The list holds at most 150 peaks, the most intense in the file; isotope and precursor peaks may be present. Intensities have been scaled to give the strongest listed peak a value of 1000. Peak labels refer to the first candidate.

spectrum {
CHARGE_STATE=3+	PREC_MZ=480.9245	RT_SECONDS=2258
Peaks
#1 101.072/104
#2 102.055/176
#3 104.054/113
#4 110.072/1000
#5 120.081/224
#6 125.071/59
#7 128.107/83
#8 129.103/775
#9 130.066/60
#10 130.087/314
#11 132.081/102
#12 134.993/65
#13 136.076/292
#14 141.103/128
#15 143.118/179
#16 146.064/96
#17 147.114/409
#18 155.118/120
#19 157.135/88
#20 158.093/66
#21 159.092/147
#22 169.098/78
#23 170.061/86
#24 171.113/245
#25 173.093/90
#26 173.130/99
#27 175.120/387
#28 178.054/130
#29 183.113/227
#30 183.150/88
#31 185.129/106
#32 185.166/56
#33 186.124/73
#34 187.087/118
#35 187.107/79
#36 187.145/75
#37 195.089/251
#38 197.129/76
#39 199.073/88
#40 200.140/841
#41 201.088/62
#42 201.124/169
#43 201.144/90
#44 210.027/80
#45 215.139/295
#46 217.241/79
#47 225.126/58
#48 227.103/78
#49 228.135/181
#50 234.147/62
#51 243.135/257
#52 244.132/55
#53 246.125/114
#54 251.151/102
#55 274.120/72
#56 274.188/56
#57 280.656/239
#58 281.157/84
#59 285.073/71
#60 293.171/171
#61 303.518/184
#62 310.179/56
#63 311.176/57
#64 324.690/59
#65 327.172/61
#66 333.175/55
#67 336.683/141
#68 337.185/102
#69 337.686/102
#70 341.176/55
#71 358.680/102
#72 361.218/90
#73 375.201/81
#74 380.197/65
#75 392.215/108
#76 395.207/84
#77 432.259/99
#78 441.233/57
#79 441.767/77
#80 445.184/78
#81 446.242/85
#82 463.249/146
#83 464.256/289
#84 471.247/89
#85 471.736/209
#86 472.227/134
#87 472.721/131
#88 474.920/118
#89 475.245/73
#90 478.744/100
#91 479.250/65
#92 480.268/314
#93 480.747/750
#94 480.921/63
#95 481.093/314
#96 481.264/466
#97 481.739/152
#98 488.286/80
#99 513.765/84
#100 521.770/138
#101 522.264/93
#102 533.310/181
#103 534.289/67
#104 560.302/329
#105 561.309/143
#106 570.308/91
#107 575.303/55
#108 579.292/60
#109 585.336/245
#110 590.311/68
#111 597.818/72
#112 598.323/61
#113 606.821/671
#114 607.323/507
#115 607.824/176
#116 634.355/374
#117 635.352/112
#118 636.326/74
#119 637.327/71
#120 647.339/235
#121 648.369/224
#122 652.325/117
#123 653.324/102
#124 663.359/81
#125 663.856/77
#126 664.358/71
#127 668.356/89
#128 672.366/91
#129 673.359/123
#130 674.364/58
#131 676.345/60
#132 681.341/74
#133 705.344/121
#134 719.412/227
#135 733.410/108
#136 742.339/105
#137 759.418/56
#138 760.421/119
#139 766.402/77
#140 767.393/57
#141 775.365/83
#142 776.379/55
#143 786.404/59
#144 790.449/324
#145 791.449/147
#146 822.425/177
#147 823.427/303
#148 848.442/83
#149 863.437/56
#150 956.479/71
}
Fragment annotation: imm(E) 102.06, imm(M) 104.05, imm(H) 110.07, y1-H2O 129.10, y1-NH3 130.09, a1 146.06, y1 147.11, y2 234.15, y6++ 280.66, y6++ isotope 281.16, b5++ 341.18, y4 392.22, b7++ 441.23, y5 463.25, p-H2O+++ 474.92, p-NH3+++ 475.25, p+++ 480.92, y10++ 513.77, b4-H2O 534.29, y6 560.30, y6 isotope 561.31, y11++ 570.31, y12++ 634.36, y7 647.34, b5 681.34, y8 760.42
Best hit: [Acetyl]-MKLHELSPATGSK (high)
Molecular formula: C62H105N17O20S; Monoisotopic mass: 1439.7443 Da; Share of listed intensity explained: 24%; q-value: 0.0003; Protein: Large ribosomal subunit protein uL15 (rplO, A0ABT6T9G5); Position in protein: 1-13; Neutral mass: 1439.752 Da; Residues whose order the peaks leave open: H4-E5, T10-G11

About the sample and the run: Taxon: Cohnella sp. Conditions of this sample: strain: 56 VKM B-36720; genome: JAZDQE000000000; material: culture supernatant (secretome); extract: in-gel tryptic digest. For digestion, trypsin was used. The spectra come from Q Exactive HF, and fragmentation was by HCD.